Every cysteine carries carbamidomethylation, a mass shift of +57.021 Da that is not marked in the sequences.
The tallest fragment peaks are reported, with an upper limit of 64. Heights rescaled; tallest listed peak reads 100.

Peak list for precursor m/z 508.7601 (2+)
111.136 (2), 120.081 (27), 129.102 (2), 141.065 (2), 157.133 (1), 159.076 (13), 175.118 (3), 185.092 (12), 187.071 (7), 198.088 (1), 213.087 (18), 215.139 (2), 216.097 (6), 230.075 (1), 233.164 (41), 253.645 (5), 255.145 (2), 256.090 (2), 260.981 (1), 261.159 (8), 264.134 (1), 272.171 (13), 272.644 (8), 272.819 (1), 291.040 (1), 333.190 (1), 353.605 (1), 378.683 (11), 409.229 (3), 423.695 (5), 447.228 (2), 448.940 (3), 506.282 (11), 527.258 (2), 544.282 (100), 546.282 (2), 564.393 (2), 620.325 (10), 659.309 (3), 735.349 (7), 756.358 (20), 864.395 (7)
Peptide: IFPDPNGTR
Match probability: 99%
Modified residues: none | Molecular formula: C45H69N13O14 | Calculated monoisotopic mass: 1015.5087 Da | Matched intensity: 74% | Bond coverage: 6 of 8 | From protein: WD repeat-containing protein 19 (WDR19, Q8NEZ3) | Position in protein: 520-528 | Neutral mass: 1015.506 Da | Residues whose order the peaks leave open: I1-F2, G7-T8
Marked peaks:
* 544.28 = y5
* 233.16 = a2
* 120.08 = F immonium
* 756.36 = y7
* 213.09 = internal PD
* 159.08 = internal GT
* 185.09 = internal PD-CO
* 378.68 = y7++
* 261.16 = b2
* 272.64 = y5++
* 175.12 = y1
* 659.31 = y6
* 447.23 = y4
* 527.26 = y5-NH3
* 141.07 = internal GT-H2O
* 333.19 = y3
* 264.13 = y5-NH3++
Apparently also in the isolation window: DASQFIEDNPHPR/3 at m/z 509.24, with b2 187.07, y2 272.17, y3 409.23, y4 506.28, y5 620.33, y6 735.35, y7 864.40

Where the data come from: The analysed material came from Homo sapiens. Protein cleavage by trypsin. Fragmented using HCD.